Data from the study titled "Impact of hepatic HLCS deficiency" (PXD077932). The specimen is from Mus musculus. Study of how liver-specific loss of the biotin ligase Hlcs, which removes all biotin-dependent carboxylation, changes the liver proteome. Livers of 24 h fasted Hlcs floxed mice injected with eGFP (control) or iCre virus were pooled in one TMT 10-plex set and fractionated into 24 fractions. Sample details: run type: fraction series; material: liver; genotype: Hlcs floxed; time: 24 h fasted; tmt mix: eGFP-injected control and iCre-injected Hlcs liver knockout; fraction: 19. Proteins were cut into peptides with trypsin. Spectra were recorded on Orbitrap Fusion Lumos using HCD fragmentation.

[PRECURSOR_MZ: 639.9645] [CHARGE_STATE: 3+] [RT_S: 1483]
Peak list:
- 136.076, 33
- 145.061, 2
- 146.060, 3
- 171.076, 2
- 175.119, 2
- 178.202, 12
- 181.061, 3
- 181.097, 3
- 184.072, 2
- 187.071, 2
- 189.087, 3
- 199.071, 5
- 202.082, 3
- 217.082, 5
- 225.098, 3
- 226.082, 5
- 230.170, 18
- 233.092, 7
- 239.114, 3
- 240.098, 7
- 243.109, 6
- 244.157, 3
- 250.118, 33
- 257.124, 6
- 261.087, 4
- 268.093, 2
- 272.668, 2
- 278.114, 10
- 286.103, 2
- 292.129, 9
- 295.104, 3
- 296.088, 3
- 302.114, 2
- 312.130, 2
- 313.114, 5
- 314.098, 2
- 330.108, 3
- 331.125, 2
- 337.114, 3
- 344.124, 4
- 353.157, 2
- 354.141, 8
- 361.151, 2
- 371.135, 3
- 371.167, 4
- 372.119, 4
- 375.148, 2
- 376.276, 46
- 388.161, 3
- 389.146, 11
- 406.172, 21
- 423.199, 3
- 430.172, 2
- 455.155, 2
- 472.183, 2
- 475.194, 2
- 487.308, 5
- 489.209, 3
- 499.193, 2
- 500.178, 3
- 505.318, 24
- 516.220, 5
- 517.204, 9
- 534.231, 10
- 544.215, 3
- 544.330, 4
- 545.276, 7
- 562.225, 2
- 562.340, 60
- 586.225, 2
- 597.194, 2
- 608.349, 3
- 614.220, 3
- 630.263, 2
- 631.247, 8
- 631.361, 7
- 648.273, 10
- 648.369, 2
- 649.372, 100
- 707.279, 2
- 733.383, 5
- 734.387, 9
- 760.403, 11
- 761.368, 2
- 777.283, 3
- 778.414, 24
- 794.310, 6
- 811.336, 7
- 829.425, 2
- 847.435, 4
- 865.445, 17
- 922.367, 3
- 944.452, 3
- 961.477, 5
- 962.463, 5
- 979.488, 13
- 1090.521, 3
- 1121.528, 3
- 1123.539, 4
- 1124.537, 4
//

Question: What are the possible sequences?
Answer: NYQQNYQNSESGEK[TMT6plex] [0.99]

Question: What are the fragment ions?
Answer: 136.076: immonium Y; 145.061: internal SG; 184.072: internal NS-H2O; 187.071: internal GE; 189.087: internal SE-CO; 199.071: internal SE-H2O; 202.082: internal NS; 217.082: internal SE; 230.170: tag ion; 243.109: internal QN; 244.157: y2-H2O++; 250.118: a2; 257.124: internal QQ; 261.087: b2-NH3; 272.668: y3-H2O++; 278.114: b2; 292.129: internal YQ; 313.114: internal NSE-H2O; 331.125: internal NSE; 371.167: internal QQN; 376.276: y1; 388.161: b3-H2O; 389.146: b3-NH3; 406.172: b3; 487.308: y2-H2O; 505.318: y2; 516.220: b4-H2O; 517.204: b4-NH3; 534.231: b4; 544.330: y3-H2O; 545.276: y8-H2O++; 562.340: y3; 630.263: b5-H2O; 631.247: b5-NH3; 631.361: y4-H2O; 648.273: b5; 649.372: y4; 760.403: y5-H2O; 778.414: y5; 794.310: b6-NH3; 811.336: b6; 847.435: y6-H2O; 865.445: y6; 922.367: b7-NH3; 961.477: y7-H2O; 962.463: y7-NH3; 979.488: y7; 1090.521: y8-NH3

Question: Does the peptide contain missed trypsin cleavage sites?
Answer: No missed sites.

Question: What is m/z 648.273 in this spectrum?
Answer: m/z 648.273: b5, the first 5 residues (NYQQN), charge 1+.

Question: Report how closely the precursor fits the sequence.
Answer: Compared with the calculated m/z (639.9641), the error amounts to +0.7 ppm.